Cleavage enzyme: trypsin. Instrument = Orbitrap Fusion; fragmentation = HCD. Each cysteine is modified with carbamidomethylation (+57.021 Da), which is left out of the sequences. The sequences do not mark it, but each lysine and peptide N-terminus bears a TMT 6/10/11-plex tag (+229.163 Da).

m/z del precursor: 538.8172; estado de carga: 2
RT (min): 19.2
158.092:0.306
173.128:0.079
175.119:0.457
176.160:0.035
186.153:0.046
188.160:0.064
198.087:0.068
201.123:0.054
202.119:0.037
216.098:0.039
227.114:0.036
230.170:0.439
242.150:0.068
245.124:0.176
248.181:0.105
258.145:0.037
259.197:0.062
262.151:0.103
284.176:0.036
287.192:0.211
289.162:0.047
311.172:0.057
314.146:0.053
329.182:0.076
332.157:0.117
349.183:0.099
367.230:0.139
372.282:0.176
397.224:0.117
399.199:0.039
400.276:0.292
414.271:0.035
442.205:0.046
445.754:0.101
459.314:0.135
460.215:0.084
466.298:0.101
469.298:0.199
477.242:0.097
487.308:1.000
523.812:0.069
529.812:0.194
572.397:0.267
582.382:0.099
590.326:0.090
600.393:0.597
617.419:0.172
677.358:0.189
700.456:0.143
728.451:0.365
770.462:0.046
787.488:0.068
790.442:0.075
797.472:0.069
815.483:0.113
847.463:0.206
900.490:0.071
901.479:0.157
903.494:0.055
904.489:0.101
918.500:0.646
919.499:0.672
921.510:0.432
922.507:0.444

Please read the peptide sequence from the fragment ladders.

Precursor m/z 538.8172, charge 2+, neutral mass 1075.620 Da.

Stepping through the y ions from the C-terminus, beginning from water plus a proton (19.018):
y1 175.119: +156.101 = R
y2 262.151: +87.032 = S
y3 349.183: +87.032 = S
y4 477.242: +128.059 = Q
y5 590.326: +113.084 = L/I
y6 677.358: +87.032 = S
y7 790.442: +113.084 = L/I
Whole peptide (MH+) minus the last y ion: 286.19 = G with the terminal +229.16

b series, N-terminal residue first, counted from a proton (1.007):
b1 287.192: +286.185 = G with the terminal +229.16
b2 400.276: +113.084 = L/I
b3 487.308: +87.032 = S
b4 600.393: +113.085 = L/I
b5 728.451: +128.058 = Q
b6 815.483: +87.032 = S
Last b -> MH+ - H2O (whole peptide): 243.13 = a mass that would fit R + S

GLSLQSSR is the matched peptide, and its calculated mass is 1075.619 Da. Note that the steps do not separate L from I.

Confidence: near certain, 99%
Fragment annotation:
- y1-NH3, 158.092
- internal LS-CO, 173.128
- y1, 175.119
- internal QS-H2O, 198.087
- internal LS, 201.123
- internal QS, 216.098
- tag ion, 230.170
- internal LQ, 242.150
- y2-NH3, 245.124
- a1, 259.197
- y2, 262.151
- b1, 287.192
- internal SLQ-H2O, 311.172
- internal SLQ, 329.182
- y3-NH3, 332.157
- y3, 349.183
- a2, 372.282
- b2, 400.276
- a3, 459.314
- y4-NH3, 460.215
- b3-H2O, 469.298
- y4, 477.242
- b3, 487.308
- precursor-H2O++, 529.812
- a4, 572.397
- b4-H2O, 582.382
- y5, 590.326
- b4, 600.393
- y6, 677.358
- a5, 700.456
- b5, 728.451
- a6, 787.488
- y7, 790.442
- b6-H2O, 797.472
- b6, 815.483